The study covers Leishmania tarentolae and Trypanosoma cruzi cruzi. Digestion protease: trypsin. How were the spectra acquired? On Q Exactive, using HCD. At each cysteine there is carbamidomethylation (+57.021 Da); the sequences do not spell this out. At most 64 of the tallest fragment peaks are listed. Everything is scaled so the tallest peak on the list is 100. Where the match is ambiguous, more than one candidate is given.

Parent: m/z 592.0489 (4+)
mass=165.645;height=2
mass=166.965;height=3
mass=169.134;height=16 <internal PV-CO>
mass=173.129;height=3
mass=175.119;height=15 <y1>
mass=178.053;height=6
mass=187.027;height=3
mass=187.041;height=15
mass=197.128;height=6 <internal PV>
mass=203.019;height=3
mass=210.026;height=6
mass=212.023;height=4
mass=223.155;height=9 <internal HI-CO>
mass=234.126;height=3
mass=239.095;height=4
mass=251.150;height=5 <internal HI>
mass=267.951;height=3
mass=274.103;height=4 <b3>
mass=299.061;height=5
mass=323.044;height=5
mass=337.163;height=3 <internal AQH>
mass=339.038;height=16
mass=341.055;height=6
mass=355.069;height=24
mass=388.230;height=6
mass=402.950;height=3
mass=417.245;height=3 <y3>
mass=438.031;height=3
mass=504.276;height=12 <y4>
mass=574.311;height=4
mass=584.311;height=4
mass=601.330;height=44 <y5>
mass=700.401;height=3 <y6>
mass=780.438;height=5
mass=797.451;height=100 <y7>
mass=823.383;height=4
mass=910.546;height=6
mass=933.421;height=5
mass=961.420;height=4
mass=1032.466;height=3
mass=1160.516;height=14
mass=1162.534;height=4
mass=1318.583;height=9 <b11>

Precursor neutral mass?
2364.166 Da, obtained as 4 × (m/z − 1.00728).

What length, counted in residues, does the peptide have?
20 residues in total.

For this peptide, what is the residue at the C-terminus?
That is arginine (R).

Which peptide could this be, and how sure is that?
  SADECRTLWAQHIPVPSLER (99%)

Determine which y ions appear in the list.
y1, y3, y4, y5, y6 and y7.

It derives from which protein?
Uncharacterized protein (LtaPh_2209500, A0A640KGX4, Leishmania tarentolae), residues 48 to 67.